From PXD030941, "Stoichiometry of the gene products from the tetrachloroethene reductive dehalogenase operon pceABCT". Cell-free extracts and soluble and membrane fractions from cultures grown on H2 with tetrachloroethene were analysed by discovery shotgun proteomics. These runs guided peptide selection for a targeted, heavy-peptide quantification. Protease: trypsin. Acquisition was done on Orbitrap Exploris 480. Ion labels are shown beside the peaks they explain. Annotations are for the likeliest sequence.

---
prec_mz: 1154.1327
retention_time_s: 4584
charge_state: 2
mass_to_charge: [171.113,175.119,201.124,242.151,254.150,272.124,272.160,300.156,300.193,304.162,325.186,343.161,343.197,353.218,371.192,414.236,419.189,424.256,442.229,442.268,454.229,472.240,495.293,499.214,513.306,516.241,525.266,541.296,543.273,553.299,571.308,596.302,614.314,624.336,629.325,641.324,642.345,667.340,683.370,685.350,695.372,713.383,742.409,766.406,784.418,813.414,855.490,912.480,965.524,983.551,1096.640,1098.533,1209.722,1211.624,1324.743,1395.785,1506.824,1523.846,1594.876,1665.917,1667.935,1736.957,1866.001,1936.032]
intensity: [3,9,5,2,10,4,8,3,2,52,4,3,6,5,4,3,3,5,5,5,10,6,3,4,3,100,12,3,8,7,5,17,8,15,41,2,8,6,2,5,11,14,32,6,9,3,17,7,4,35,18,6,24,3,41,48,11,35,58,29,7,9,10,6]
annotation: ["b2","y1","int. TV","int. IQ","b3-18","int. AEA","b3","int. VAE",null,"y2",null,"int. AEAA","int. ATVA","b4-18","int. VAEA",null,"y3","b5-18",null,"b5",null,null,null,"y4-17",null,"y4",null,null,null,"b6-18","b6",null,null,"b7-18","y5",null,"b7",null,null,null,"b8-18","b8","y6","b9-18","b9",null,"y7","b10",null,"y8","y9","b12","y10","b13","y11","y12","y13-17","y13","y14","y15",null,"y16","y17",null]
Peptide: VATVAEAAAQADLIQILLPDER, probability 0.98
Modified residues: none | Formula: C101H171N27O34 | Theoretical neutral mass: 2306.2482 Da | Precursor mass error: +1.2 ppm | Bond coverage: 19 of 21 | Measured neutral mass: 2306.251 Da | Residues whose order the peaks leave open: V1-A2, V4-A5